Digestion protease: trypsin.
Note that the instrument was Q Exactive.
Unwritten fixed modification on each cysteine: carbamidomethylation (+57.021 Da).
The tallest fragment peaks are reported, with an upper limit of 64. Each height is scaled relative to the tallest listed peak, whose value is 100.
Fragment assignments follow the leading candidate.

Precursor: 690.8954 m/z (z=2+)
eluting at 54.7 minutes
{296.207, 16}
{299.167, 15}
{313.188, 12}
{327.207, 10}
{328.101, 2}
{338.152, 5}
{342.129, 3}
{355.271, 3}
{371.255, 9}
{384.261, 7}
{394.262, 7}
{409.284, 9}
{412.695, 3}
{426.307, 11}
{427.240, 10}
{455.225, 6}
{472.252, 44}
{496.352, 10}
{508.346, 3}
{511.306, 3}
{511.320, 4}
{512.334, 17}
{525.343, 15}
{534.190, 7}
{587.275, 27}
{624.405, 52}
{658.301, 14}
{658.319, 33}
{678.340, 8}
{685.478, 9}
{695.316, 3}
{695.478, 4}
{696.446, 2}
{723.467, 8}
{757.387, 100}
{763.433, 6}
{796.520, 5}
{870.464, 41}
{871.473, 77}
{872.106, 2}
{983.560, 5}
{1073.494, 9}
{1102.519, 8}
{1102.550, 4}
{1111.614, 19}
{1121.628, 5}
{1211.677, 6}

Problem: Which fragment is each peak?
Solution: 472.252 [y4], 587.275 [y5 +D], 658.319 [y6 +A], 757.387 [y7 +V], 870.464 [y8 +L], 983.560 [y9 +L], 1111.614 [y11 +GA], 327.207 [b4], 511.320 [b6 +AL], 624.405 [b7 +L], 723.467 [b8 +V], 455.225 [y4-17], 695.478 [a8], 342.129 [int(DPE)]

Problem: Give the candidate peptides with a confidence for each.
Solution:
1. AVVGALLVADPEAR	0.99